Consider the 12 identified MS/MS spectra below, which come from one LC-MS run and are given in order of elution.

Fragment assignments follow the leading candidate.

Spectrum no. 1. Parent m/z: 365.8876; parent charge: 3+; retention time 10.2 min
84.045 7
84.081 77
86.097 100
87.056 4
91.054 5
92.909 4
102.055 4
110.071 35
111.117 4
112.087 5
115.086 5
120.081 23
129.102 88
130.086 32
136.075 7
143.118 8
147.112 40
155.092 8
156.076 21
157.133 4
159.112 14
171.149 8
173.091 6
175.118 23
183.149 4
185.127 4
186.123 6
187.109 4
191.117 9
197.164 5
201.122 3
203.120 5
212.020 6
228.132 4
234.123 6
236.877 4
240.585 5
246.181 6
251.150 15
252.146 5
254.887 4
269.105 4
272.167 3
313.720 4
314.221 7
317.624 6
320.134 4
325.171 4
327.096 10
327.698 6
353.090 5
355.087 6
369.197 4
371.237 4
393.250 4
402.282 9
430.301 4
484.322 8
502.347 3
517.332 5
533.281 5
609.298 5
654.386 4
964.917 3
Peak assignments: {"147.112": "y1 +K", "246.181": "y2 +V", "159.112": "y3^2+ +A", "430.301": "y4 +L", "517.332": "y5 +S", "654.386": "y6 +H", "327.698": "y6^2+", "129.102": "y1-H2O", "130.086": "y1-NH3", "325.171": "b6-NH3^2+", "84.045": "immonium E-H2O", "84.081": "immonium K-NH3", "86.097": "immonium L/I", "102.055": "immonium E", "110.071": "immonium H"}
First choice: LKAEHSLAVK
Est. probability: 0.98
Other contenders: -
Elemental formula: C49H86N14O14
Error: -3.5 ppm
Bonds covered: 6 of 9
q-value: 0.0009
Protein: Phosphoheptose isomerase (gmhA, A0A088ND31)
Protein positions: 34-43
Precursor neutral mass: 1094.641 Da
Residues whose order the peaks leave open: L1-E4

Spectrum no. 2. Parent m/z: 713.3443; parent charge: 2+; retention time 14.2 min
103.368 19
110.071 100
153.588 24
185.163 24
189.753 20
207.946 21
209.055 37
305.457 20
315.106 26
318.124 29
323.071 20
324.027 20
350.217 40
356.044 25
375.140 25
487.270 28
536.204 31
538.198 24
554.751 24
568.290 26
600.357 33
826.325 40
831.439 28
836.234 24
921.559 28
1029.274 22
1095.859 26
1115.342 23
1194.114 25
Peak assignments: {"826.325": "y8", "350.217": "b3 +LVH", "487.270": "b4 +H", "600.357": "b5 +L", "568.290": "b10^2+", "185.163": "a2", "536.204": "internal PHGDE", "110.071": "immonium H"}
First choice: LVHHLPHGDEQGS
Est. probability: 0.90
Other contenders: -
Elemental formula: C61H92N20O20
Error: -3.9 ppm
Bonds covered: 4 of 12
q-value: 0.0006
Protein: 1-deoxy-D-xylulose-5-phosphate synthase (dxs, A0A0K2G973)
Protein positions: 636-648
Precursor neutral mass: 1424.674 Da
Residues whose order the peaks leave open: L1-H3, P6-E10, Q11-S13

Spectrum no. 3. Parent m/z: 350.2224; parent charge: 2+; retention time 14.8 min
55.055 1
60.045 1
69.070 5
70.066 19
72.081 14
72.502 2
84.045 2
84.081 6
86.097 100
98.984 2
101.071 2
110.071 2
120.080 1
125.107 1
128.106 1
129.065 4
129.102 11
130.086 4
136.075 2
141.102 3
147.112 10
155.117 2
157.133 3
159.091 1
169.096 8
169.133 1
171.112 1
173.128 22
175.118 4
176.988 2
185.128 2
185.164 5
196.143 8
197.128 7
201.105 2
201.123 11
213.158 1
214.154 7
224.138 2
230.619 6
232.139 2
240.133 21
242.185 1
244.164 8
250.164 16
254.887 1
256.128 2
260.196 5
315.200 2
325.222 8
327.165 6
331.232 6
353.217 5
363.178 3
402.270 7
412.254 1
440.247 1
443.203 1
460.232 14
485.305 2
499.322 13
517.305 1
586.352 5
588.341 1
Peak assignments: {"147.112": "y1 +K", "260.196": "y2 +I", "331.232": "y3 +A", "402.270": "y4 +A", "499.322": "y5 +P", "250.164": "y5^2+", "586.352": "y6 +S", "201.123": "b2 +IS", "440.247": "b5 +PAA", "129.102": "y1-H2O", "130.086": "y1-NH3", "242.185": "y2-H2O", "173.128": "a2", "412.254": "a5", "141.102": "internal PA-CO", "157.133": "internal AI-CO", "169.096": "internal PA", "185.128": "internal AI", "240.133": "internal PAA", "256.128": "internal SPA", "327.165": "internal SPAA", "353.217": "internal PAAI", "60.045": "immonium S", "70.066": "immonium P", "84.081": "immonium K-NH3", "86.097": "immonium L/I"}
First choice: ISPAAIK
Est. probability: 0.99
Other contenders: -
Elemental formula: C32H58N8O9
Error: -3.5 ppm
Bonds covered: 6 of 6
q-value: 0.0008
Protein: DUF4340 domain-containing protein (NITMOv2_1172, A0A0K2G9H5)
Protein positions: 298-304
Precursor neutral mass: 698.430 Da
Residues whose order the peaks leave open: none

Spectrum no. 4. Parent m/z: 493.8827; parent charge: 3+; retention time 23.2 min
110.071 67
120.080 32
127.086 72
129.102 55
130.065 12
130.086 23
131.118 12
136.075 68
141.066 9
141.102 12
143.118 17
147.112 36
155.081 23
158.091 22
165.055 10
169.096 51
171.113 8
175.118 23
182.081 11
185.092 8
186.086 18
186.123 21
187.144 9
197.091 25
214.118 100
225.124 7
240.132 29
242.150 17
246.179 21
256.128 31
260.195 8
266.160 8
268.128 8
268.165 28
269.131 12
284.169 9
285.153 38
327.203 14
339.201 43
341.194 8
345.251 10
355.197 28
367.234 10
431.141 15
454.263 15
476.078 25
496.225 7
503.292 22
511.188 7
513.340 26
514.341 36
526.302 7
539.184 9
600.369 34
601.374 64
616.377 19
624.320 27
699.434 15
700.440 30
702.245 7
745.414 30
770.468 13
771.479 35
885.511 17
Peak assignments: {"147.112": "y1 +K", "284.169": "y2 +H", "341.194": "y3 +G", "624.320": "y5 +PW", "155.081": "b2 +GP", "129.102": "y1-H2O", "130.086": "y1-NH3", "266.160": "y2-H2O", "127.086": "a2", "110.071": "immonium H", "136.075": "immonium Y"}
First choice: GPDGDNHYPWGHK
Est. probability: 0.90
Other contenders: -
Elemental formula: C66H86N20O20
Error: -4.4 ppm
Bonds covered: 5 of 12
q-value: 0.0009
Protein: Sulfatase-modifying factor enzyme-like domain-containing protein (NITMOv2_0132, A0A0K2G7I8)
Protein positions: 133-145
Precursor neutral mass: 1478.626 Da
Residues whose order the peaks leave open: G1-P2, D3-Y8, P9-W10
Probable co-eluting peptide: VNAVSPAVVK, charge 2, m/z 492.30; its peaks: b2 214.118, y2 246.179, b3 285.153, y5 513.340, y6 600.369, y7 699.434, y8 770.468

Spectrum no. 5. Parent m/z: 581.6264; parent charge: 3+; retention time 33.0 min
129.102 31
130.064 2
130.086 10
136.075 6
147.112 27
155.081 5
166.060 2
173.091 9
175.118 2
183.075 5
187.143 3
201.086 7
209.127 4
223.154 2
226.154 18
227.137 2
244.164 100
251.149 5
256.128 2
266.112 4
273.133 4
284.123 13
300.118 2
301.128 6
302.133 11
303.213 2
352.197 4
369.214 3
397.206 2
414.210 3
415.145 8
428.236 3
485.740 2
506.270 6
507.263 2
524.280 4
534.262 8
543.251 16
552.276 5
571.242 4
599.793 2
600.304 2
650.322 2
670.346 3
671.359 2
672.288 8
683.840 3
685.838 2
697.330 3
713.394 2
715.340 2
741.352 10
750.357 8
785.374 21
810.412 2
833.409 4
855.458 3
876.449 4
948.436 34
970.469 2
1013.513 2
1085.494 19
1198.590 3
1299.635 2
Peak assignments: {"147.112": "y1 +K", "244.164": "y2 +P", "201.086": "b2 +EA", "302.133": "b3 +T", "552.276": "b5 +LH", "715.340": "b6 +Y", "750.357": "b13^2+", "129.102": "y1-H2O", "130.086": "y1-NH3", "226.154": "y2-H2O", "227.137": "y2-NH3", "183.075": "b2-H2O", "284.123": "b3-H2O", "397.206": "b4-H2O", "534.262": "b5-H2O", "697.330": "b6-H2O", "810.412": "b7-H2O", "683.840": "b12-H2O^2+", "741.352": "b13-H2O^2+", "173.091": "a2", "524.280": "a5", "223.154": "internal LH-CO", "251.149": "internal LH", "273.133": "internal HY-CO", "300.118": "internal PSD", "301.128": "internal HY", "352.197": "internal TLH", "414.210": "internal LHY", "415.145": "internal PSDD", "136.075": "immonium Y"}
First choice: EATLHYLTRPSDDPK
Est. probability: 0.90
Other contenders: -
Elemental formula: C76H119N21O26
Error: -3.5 ppm
Bonds covered: 6 of 14
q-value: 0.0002
Protein: Uncharacterized protein (NITMOv2_3779, A0A0K2GGT6)
Protein positions: 71-85
Precursor neutral mass: 1741.857 Da
Residues whose order the peaks leave open: E1-A2, L4-H5, L7-D13

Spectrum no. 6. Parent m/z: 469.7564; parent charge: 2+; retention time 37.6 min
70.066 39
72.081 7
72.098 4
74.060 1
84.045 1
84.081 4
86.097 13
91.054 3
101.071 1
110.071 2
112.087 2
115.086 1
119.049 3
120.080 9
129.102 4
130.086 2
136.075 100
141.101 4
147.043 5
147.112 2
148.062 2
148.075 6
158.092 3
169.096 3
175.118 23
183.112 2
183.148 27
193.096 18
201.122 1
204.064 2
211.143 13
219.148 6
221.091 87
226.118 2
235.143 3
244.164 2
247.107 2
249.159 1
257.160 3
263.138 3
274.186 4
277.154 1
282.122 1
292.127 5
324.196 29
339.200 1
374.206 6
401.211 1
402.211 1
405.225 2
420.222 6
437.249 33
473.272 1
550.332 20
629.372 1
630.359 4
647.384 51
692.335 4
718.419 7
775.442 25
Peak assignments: {"175.118": "y1 +R", "274.186": "y2 +V", "437.249": "y3 +Y", "550.332": "y4 +I", "647.384": "y5 +P", "324.196": "y5^2+", "718.419": "y6 +A", "775.442": "y7 +G", "221.091": "b2 +YG", "292.127": "b3 +A", "158.092": "y1-NH3", "257.160": "y2-NH3", "420.222": "y3-NH3", "630.359": "y5-NH3", "193.096": "a2", "141.101": "internal AP-CO", "169.096": "internal AP", "183.148": "internal PI-CO", "211.143": "internal PI", "226.118": "internal GAP", "235.143": "internal YV-CO", "249.159": "internal IY-CO", "263.138": "internal YV", "277.154": "internal IY", "339.200": "internal GAPI", "374.206": "internal PIY", "473.272": "internal PIYV", "70.066": "immonium P", "72.081": "immonium V", "86.097": "immonium L/I", "112.087": "immonium R-NH3", "136.075": "immonium Y"}
First choice: YGAPIYVR
Est. probability: 0.99
Other contenders: -
Elemental formula: C45H67N11O11
Error: -4.2 ppm
Bonds covered: 7 of 7
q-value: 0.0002
Protein: 4-hydroxy-3-methylbut-2-enyl diphosphate reductase (ispH, A0A0K2G964)
Protein positions: 29-36
Precursor neutral mass: 937.498 Da
Residues whose order the peaks leave open: none

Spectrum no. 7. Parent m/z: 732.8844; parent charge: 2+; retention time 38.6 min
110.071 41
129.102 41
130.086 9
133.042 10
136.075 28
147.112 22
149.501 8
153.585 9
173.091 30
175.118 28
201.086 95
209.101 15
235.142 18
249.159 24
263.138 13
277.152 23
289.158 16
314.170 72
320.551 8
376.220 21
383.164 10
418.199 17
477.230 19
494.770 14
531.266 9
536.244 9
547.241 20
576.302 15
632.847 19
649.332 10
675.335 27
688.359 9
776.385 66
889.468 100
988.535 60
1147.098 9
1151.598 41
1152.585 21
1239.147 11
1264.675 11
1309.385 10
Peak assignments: {"175.118": "y1 +R", "289.158": "y3 +GG", "418.199": "y4 +E", "547.241": "y5 +E", "675.335": "y6 +K", "776.385": "y7 +T", "889.468": "y8 +L", "988.535": "y9 +V", "494.770": "y9^2+", "1151.598": "y10 +Y", "1264.675": "y11 +I", "632.847": "y11^2+", "201.086": "b2 +AE", "314.170": "b3 +I", "477.230": "b4 +Y", "576.302": "b5 +V", "688.359": "y12-H2O^2+", "173.091": "a2", "235.142": "internal YV-CO", "249.159": "internal IY-CO", "263.138": "internal YV", "277.152": "internal IY", "376.220": "internal IYV", "136.075": "immonium Y"}
First choice: AEIYVLTKEEGGR
Est. probability: 0.99
Other contenders: -
Elemental formula: C64H105N17O22
Error: -5.3 ppm
Bonds covered: 10 of 12
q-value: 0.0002
Protein: Elongation factor Tu (tufB, A0A0K2G9S8)
Protein positions: 314-326
Precursor neutral mass: 1463.754 Da
Residues whose order the peaks leave open: A1-E2

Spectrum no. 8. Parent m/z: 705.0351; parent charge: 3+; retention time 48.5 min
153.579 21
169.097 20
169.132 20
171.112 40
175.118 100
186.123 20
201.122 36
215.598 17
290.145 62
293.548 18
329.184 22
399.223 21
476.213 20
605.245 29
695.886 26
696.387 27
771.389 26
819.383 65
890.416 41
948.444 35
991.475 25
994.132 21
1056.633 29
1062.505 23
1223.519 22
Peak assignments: {"175.118": "y1 +R", "290.145": "y2 +D", "476.213": "y4 +AD", "605.245": "y5 +E", "819.383": "y7 +LT", "890.416": "y8 +A", "991.475": "y9 +T", "1062.505": "y10 +A", "695.886": "b14-NH3^2+", "169.097": "internal PA", "171.112": "internal IG", "186.123": "internal GK", "696.387": "b14-NH3^2+ 13C"}
First choice: KIGKPAVEPMATALTEADDR
Est. probability: 0.90
Other contenders: -
Elemental formula: C90H153N25O31S
Error: -2.4 ppm
Bonds covered: 8 of 19
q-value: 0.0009
Protein: HEAT repeat domain-containing protein (NITMOv2_4495, A0A0K2GJ17)
Protein positions: 186-205
Precursor neutral mass: 2112.083 Da
Residues whose order the peaks leave open: K1-M10, L14-T15, A17-D18

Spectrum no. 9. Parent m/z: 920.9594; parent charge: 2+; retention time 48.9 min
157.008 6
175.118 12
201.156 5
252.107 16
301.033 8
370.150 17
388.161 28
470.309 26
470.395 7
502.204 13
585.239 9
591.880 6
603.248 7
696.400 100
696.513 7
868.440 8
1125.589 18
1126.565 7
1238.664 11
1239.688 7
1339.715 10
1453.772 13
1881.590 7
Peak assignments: {"175.118": "y1 +R", "470.309": "y4 +PVV", "696.400": "y6 +PE", "1125.589": "y10", "1238.664": "y11 +I", "1339.715": "y12 +T", "1453.772": "y13 +N", "388.161": "b3 +SYH", "502.204": "b4 +N", "603.248": "b5 +T", "868.440": "y15-H2O^2+", "370.150": "b3-H2O", "585.239": "b5-H2O", "252.107": "internal HN"}
First choice: SYHNTINLSDPEPVVR
Est. probability: 0.90
Other contenders: -
Elemental formula: C80H125N23O27
Error: -4.0 ppm
Bonds covered: 7 of 15
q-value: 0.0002
Protein: Tryptophan--tRNA ligase (trpS, A0A0K2GHJ2)
Protein positions: 202-217
Precursor neutral mass: 1839.904 Da
Residues whose order the peaks leave open: S1-H3, N7-D10, P11-E12, P13-V15

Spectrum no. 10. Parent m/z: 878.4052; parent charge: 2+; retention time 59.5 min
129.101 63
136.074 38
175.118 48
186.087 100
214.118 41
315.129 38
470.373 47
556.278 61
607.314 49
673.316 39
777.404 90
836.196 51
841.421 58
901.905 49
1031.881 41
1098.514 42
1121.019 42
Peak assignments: {"556.278": "y4", "841.421": "y7 +GLD", "186.087": "b2 +AN", "315.129": "b3 +E", "129.101": "y1-H2O", "136.074": "immonium Y"}
First choice: ANESEADVVGLDYM(ox)VK
Est. probability: 0.90
Other contenders: -
Elemental formula: C74H118N18O29S
Error: -4.2 ppm
Bonds covered: 4 of 15
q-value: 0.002
Protein: Peptidase M48 domain-containing protein (NITMOv2_1069, A0A0K2G986)
Protein positions: 213-228
Precursor neutral mass: 1754.796 Da
Residues whose order the peaks leave open: A1-N2, S4-V9, G10-D12, Y13-K16

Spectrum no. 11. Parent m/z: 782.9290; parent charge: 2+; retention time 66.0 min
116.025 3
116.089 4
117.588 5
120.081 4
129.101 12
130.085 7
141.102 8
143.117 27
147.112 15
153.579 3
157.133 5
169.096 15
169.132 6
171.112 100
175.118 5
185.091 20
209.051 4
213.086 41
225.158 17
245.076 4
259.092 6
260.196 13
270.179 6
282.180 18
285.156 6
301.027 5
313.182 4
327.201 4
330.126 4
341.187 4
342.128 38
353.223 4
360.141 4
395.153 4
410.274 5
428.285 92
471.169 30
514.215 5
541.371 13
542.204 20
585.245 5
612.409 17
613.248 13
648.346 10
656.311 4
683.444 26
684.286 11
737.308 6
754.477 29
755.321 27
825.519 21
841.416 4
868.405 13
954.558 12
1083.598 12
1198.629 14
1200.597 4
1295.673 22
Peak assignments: {"147.112": "y1 +K", "260.196": "y2 +I", "428.285": "y4 +PA", "541.371": "y5 +L", "612.409": "y6 +A", "683.444": "y7 +A", "754.477": "y8 +A", "825.519": "y9 +A", "954.558": "y10 +E", "1083.598": "y11 +E", "1198.629": "y12 +D", "1295.673": "y13 +P", "648.346": "y13^2+", "171.112": "b2 +VA", "270.179": "b3 +V", "129.101": "y1-H2O", "130.085": "y1-NH3", "410.274": "y4-H2O", "143.117": "a2", "141.102": "internal PA-CO", "169.096": "internal PA", "185.091": "internal PD-CO", "213.086": "internal PD", "245.076": "internal DE", "259.092": "internal EE", "282.180": "internal ALP", "285.156": "internal AAAA", "327.201": "internal AAAL", "330.126": "internal EEA", "342.128": "internal PDE", "471.169": "internal PDEE", "542.204": "internal PDEEA", "613.248": "internal PDEEAA"}
First choice: VAVPDEEAAAALPAIK
Est. probability: 0.99
Other contenders: -
Elemental formula: C70H117N17O23
Error: -4.7 ppm
Bonds covered: 13 of 15
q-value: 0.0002
Protein: 4-hydroxy-3-methylbut-2-en-1-yl diphosphate synthase (flavodoxin) (ispG, A0A0K2G879)
Protein positions: 57-72
Precursor neutral mass: 1563.843 Da
Residues whose order the peaks leave open: V1-A2, P13-A14

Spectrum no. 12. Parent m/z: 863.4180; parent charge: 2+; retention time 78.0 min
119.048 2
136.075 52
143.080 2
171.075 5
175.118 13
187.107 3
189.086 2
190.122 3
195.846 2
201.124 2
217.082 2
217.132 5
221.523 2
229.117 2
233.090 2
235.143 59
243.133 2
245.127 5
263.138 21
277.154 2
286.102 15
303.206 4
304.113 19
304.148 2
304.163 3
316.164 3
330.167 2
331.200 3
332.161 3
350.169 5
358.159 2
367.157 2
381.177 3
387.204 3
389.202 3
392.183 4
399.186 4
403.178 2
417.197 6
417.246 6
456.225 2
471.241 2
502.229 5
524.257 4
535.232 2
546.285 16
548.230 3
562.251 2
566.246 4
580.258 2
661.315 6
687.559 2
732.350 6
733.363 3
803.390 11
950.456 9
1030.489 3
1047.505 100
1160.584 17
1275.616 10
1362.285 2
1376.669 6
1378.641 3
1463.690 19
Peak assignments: {"175.118": "y1 +R", "304.163": "y2 +E", "417.246": "y3 +L", "546.285": "y4 +E", "661.315": "y5 +D", "732.350": "y6 +A", "803.390": "y7 +A", "950.456": "y8 +F", "1047.505": "y9 +P", "524.257": "y9^2+", "1160.584": "y10 +L", "1275.616": "y11 +D", "1376.669": "y12 +T", "1463.690": "y13 +S", "263.138": "b2 +YV", "350.169": "b3 +S", "566.246": "b5 +TD", "1030.489": "y9-NH3", "245.127": "b2-H2O", "332.161": "b3-H2O", "548.230": "b5-H2O", "235.143": "a2", "143.080": "internal AA", "171.075": "internal ST-H2O", "187.107": "internal VS", "189.086": "internal ST", "201.124": "internal DL-CO", "217.082": "internal TD", "229.117": "internal DL", "243.133": "internal EL", "286.102": "internal STD-H2O", "304.113": "internal STD", "316.164": "internal PFA", "330.167": "internal TDL", "358.159": "internal DEL", "387.204": "internal PFAA", "403.178": "internal VSTD", "417.197": "internal STDL", "502.229": "internal PFAAD", "136.075": "immonium Y"}
First choice: YVSTDLPFAADELER
Est. probability: 0.99
Other contenders: -
Elemental formula: C77H116N18O27
Error: -2.5 ppm
Bonds covered: 13 of 14
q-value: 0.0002
Protein: Proteasome-associated ATPase (arc, A0A0K2GG68)
Protein positions: 435-449
Precursor neutral mass: 1724.821 Da
Residues whose order the peaks leave open: Y1-V2

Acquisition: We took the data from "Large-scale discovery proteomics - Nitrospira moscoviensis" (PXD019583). Organism(s): Nitrospira moscoviensis. Recorded for this sample: run type: fraction series; strain: M-1; genome: NZ_CP011801.1; material: cells; medium: NOB mineral salts medium with nitrite; setting: membrane bioreactor, steady state; extract: soluble protein fraction, high pH reversed-phase fractionated; fraction: high pH fraction 3. The protease used was trypsin. These spectra were measured on Q Exactive.